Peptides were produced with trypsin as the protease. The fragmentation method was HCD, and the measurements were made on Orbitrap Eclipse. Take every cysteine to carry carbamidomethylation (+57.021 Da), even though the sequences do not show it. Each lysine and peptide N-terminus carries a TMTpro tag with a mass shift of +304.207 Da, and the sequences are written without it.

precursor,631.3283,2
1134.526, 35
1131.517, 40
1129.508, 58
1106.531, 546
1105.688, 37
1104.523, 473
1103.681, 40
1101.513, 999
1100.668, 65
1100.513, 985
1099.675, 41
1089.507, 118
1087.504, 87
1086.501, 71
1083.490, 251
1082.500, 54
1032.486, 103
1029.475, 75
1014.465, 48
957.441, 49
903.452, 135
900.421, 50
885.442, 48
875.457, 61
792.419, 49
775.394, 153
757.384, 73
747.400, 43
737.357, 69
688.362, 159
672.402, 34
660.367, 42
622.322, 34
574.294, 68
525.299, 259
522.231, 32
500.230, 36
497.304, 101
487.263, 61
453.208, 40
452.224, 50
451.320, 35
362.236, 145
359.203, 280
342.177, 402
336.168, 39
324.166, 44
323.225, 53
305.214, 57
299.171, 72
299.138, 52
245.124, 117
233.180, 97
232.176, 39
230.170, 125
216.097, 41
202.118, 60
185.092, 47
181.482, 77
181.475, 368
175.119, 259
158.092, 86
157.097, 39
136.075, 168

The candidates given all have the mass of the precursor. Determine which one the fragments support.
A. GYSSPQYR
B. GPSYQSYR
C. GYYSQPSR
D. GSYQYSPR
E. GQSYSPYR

Selected: C, GYYSQPSR.

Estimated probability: 99%
Fragment annotation: {"y1": 175.119, "y3": 359.203, "y4": 487.263, "y5": 574.294, "y6": 737.357, "y7": 900.421, "b1": 362.236, "b2": 525.299, "b3": 688.362, "b4": 775.394, "b5": 903.452, "y1-NH3": 158.092, "y2-NH3": 245.124, "y3-NH3": 342.177, "b4-H2O": 757.384, "b5-H2O": 885.442, "a2": 497.304, "a3": 660.367, "a4": 747.400, "a5": 875.457, "precursor-H2O(2+)": 622.322, "imm. Y": 136.075, "whole tag": 305.214}